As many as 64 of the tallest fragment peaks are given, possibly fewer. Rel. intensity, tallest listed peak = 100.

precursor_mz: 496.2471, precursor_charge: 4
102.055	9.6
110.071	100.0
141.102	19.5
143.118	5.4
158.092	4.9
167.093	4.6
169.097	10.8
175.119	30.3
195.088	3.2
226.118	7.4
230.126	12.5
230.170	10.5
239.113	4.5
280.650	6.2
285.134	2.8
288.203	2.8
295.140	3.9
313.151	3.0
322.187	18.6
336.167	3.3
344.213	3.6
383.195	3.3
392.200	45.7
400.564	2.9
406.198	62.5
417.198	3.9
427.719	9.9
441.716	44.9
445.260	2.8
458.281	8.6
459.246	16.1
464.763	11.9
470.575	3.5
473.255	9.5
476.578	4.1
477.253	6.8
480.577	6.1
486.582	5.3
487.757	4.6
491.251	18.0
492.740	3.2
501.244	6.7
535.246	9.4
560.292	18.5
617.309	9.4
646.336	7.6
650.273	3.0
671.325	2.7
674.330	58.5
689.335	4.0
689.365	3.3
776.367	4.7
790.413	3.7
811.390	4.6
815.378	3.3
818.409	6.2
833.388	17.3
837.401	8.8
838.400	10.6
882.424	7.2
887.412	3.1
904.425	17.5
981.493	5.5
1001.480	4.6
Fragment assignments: 175.119 (y1 +R), 322.187 (y2 +F), 459.246 (y3 +H), 230.126 (y3 2+), 280.650 (y4 2+ +T), 689.335 (y5 +E), 776.367 (y6 +S), 833.388 (y7 +G), 417.198 (y7 2+), 904.425 (y8 +A), 1001.480 (y9 +P), 501.244 (y9 2+), 344.213 (b1 +(+229.16)-N), 473.255 (b2 +E), 560.292 (b3 +S), 617.309 (b4 +G), 674.330 (b5 +G), 811.390 (b6 +H), 406.198 (b6 2+), 882.424 (b7 +A), 441.716 (b7 2+), 981.493 (b8 +V), 491.251 (b8 2+), 158.092 (y1-NH3), 671.325 (y5-H2O), 336.167 (y5-H2O 2+), 815.378 (y7-H2O), 445.260 (a2), 646.336 (a5), 141.102 (internal-PA-CO), 167.093 (internal-GH-CO), 169.097 (internal-PA), 195.088 (internal-GH), 226.118 (internal-PAG), 239.113 (internal-TH), 285.134 (internal-HF), 313.151 (internal-PAGS), 102.055 (immonium E), 110.071 (immonium H), 230.170 (whole tag)
Sequences that fit:
1) (+229.16)-NESGGHAVPAGSETHFR, probability 99%
Modifications: a TMT 6/10/11-plex tag on the N-terminus | Precursor error: -0.6 ppm | Bonds covered: 16 of 16 | Protein match: BolA-like protein 1 (Bola1, A0A8I6AAH7) | Neutral mass: 1980.959 Da | Order not fixed by the main ion series: none

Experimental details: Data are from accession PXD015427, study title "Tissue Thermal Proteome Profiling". Sample species: Rattus norvegicus. enzyme=trypsin. Which instrument and fragmentation? Q Exactive and HCD.